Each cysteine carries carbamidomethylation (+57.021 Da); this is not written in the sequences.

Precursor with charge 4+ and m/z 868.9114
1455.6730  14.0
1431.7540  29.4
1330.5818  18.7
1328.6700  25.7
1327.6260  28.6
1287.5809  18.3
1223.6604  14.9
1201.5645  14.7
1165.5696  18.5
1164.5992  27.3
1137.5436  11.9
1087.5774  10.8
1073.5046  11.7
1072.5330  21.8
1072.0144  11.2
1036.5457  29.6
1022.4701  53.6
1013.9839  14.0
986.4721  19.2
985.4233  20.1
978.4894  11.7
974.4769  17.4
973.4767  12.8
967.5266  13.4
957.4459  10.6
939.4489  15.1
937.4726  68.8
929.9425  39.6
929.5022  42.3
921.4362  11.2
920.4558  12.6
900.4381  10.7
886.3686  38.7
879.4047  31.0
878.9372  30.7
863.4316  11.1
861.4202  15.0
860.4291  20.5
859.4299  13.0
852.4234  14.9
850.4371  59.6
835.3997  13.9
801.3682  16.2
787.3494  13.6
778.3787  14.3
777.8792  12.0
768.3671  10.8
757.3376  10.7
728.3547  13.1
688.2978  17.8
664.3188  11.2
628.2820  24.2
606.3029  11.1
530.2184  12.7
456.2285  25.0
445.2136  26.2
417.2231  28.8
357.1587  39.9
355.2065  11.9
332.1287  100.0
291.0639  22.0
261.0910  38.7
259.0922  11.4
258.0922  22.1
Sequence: unknown
Neutral mass: 3471.616 Da

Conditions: The sample is from Homo sapiens. The sample: material: kidney biopsy, formalin-fixed paraffin-embedded; clinical group: focal segmental glomerulosclerosis (children). Proteins were subjected to digestion with trypsin. Acquisition details: instrument Q Exactive HF, fragmentation HCD.